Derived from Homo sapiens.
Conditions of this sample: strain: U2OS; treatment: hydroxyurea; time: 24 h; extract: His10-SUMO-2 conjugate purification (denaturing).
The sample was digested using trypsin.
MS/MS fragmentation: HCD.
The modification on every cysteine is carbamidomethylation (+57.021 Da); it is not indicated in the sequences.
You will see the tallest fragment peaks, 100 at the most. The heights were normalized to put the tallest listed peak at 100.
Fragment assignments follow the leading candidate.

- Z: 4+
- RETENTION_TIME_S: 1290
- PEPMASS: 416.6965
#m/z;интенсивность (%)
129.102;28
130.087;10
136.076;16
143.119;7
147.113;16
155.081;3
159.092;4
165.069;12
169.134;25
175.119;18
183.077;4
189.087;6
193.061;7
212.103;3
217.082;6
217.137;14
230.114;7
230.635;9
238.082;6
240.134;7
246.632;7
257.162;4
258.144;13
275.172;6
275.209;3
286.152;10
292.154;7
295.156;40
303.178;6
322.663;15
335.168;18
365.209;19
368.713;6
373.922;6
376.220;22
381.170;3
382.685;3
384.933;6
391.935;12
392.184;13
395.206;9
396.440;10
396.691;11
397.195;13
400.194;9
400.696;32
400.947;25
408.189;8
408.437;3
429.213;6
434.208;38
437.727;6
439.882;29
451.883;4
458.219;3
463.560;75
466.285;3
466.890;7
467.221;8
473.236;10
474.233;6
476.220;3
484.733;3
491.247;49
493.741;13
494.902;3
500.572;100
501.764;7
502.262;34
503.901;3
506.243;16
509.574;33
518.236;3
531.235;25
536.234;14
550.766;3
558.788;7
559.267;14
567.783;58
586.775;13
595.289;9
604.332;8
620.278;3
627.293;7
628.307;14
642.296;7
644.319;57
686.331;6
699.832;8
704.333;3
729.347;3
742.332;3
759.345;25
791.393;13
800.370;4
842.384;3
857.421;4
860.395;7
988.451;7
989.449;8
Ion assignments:
* 159.092 = immonium W
* 175.119 = y1
* 212.103 = b2-64
* 230.635 = y3^2
* 286.152 = y2-18
* 292.154 = y6^3
* 295.156 = y4^2
* 335.168 = y7^3
* 397.195 = y8^3
* 400.696 = prec-64^4
* 400.947 = prec-64^4 13C
* 429.213 = y6-17^2
* 437.727 = y6^2
* 439.882 = y9^3
* 463.560 = y10^3
* 493.741 = y7-17^2
* 506.243 = y11^3
* 586.775 = y8-17^2
* 595.289 = y8^2
* 857.421 = y6-17
Top hit: M[Oxidation]QAQWEREERER - 0.99
Elemental formula: C67H106N24O24S; Error: +2.2 ppm; Share of listed intensity explained: 26%; Cleavages seen: 9 of 11; From protein: Scaffold attachment factor B1 (SAFB, Q15424); Species: Homo sapiens; Residues whose order the peaks leave open: R7-E8, R10-E11